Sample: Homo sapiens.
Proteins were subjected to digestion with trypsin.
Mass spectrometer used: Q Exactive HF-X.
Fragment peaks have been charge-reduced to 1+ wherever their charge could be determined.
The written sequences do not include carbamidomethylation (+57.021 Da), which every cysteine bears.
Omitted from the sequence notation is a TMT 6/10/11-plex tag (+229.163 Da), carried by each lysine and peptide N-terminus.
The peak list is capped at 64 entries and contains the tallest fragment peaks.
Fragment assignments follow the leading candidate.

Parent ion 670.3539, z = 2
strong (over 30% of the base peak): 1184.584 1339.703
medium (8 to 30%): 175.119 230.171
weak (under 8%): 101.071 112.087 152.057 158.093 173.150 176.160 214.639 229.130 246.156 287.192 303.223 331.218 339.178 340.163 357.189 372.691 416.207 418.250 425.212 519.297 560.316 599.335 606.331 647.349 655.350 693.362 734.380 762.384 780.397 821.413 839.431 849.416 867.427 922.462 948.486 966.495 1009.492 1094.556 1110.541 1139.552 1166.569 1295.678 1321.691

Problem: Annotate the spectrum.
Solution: {"175.12": "y1 +R", "246.16": "y2 +A", "560.32": "y5 +SVQ", "647.35": "y6 +S", "734.38": "y7 +S", "821.41": "y8 +S", "922.46": "y9 +T", "1009.49": "y10 +S", "331.22": "b1 +T", "418.25": "b2 +S", "519.30": "b3 +T", "606.33": "b4 +S", "693.36": "b5 +S", "780.40": "b6 +S", "867.43": "b7 +S", "966.50": "b8 +V", "1094.56": "b9 +Q", "158.09": "y1-NH3", "229.13": "y2-NH3", "357.19": "y3-NH3", "762.38": "b6-H2O", "849.42": "b7-H2O", "948.49": "b8-H2O", "303.22": "a1", "839.43": "a7", "1339.70": "p", "101.07": "imm(Q)", "112.09": "imm(R-NH3)", "230.17": "whole tag"}

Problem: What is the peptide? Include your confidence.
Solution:
1. TSTSSSSVQAR (prob. 0.99)

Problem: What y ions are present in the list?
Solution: y1, y2, y5, y6, y7, y8, y9 and y10.